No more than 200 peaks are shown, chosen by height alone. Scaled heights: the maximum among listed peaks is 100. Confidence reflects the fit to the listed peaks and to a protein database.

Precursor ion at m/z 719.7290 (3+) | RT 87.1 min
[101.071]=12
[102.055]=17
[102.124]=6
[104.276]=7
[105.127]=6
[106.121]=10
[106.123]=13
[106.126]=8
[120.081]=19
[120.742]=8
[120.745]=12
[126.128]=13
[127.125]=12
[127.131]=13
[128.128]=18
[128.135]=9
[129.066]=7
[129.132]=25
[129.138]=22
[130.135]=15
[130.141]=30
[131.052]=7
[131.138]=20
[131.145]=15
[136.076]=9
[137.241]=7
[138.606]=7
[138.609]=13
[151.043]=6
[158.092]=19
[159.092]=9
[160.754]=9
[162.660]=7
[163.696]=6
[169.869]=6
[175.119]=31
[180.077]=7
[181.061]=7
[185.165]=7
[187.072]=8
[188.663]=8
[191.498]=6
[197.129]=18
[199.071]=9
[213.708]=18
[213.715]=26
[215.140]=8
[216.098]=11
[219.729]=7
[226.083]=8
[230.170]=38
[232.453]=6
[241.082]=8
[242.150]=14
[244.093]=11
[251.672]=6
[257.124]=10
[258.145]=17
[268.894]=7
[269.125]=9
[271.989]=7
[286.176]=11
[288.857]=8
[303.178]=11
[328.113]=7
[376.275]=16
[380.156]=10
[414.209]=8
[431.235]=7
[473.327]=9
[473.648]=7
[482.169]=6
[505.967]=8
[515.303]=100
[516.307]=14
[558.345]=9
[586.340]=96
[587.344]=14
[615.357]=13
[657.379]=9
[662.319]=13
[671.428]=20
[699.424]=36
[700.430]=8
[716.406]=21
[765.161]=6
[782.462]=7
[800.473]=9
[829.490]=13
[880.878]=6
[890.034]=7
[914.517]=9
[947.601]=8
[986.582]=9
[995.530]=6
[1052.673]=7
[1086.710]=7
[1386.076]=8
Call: [TMT6plex]-GLDALTNEEGVLTALQQR
Reliability: 0.99
Modifications: a TMT 6/10/11-plex tag on the N-terminus
Theoretical neutral mass: 2156.1640 Da
Matched intensity: 55%
Cleavages seen: 11 of 17
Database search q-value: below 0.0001
Observed mass: 2156.165 Da
What each peak is:
Imm-Q	101.071
Imm-E	102.055
reporter	126.128
reporter	127.125
reporter	127.131
reporter	128.128
reporter	128.135
reporter	129.132
reporter	129.138
reporter	130.135
reporter	130.141
reporter	131.138
reporter	131.145
y1-17	158.092
y1	175.119
tag ion	230.170
internal ALT	286.176
y2	303.178
y3-17	414.209
y3	431.235
b3	515.303
b3 iso1	516.307
a4	558.345
b4	586.340
b4 iso1	587.344
y5	615.357
a5	671.428
b5	699.424
b5 iso1	700.430
y6	716.406
b6-18	782.462
b6	800.473
y7	829.490
b7	914.517

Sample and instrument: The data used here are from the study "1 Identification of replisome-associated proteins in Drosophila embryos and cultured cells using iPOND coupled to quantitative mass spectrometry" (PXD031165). Biological source: Drosophila melanogaster. Sample details: material: whole embryos; time: 3-5 h after egg laying (post-MZT); extract: iPOND streptavidin pull-down of EdU-labelled nascent chromatin; multiplexed conditions: EdU pulse and thymidine chase replicates. Digested with trypsin. Dissociation method: HCD.